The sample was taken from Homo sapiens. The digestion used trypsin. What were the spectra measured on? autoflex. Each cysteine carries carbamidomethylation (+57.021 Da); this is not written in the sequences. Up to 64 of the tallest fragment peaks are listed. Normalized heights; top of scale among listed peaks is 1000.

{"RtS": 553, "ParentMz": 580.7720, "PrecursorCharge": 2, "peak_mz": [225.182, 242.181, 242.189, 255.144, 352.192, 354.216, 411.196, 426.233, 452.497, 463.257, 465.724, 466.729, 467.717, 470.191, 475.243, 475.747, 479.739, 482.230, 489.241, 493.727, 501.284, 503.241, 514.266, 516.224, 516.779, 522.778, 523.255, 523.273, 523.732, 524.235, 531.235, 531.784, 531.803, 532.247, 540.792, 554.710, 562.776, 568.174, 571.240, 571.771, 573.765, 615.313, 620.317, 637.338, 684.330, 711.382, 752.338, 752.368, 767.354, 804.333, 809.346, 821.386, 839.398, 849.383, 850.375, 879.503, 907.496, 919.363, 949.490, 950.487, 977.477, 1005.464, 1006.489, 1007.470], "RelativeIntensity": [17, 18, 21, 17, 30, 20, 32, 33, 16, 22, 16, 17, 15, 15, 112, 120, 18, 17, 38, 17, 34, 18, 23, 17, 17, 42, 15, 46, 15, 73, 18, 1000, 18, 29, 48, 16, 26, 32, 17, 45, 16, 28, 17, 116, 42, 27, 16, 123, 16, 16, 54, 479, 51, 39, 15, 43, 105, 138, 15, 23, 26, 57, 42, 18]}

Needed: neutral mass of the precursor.
From (m/z − 1.00728) × 2 we get 1159.529 Da.

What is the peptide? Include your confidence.
1. LKS[Phospho]DERPVH - firm

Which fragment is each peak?
m/z 255.14: y2
m/z 352.19: y3
m/z 637.34: y5
m/z 752.37: y6
m/z 919.36: y7
m/z 524.24: y8^2
m/z 242.19: b2
m/z 809.35: b6
m/z 1005.46: b8
m/z 503.24: b8^2
m/z 620.32: y5-NH3
m/z 821.39: y7-H3PO4
m/z 411.20: y7-H3PO4^2
m/z 949.49: y8-H3PO4
m/z 475.24: y8-H3PO4^2
m/z 426.23: b4-H3PO4
m/z 711.38: b6-H3PO4
m/z 907.50: b8-H3PO4
m/z 977.48: a8
m/z 531.78: prec-H3PO4^2
m/z 571.77: prec-H2O^2
m/z 568.17: internal-S[Phospho]DER
m/z 475.75: y8-H3PO4^2 M+1

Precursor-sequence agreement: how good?
Computed m/z 580.7766, giving -8.0 ppm error.

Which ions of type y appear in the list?
y2, y3, y5, y6, y7 and y8.

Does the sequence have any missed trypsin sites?
1: after K2.

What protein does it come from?
E3 ubiquitin-protein ligase TRIM33 (TRIM33, Q9UPN9), residues 1117 to 1125.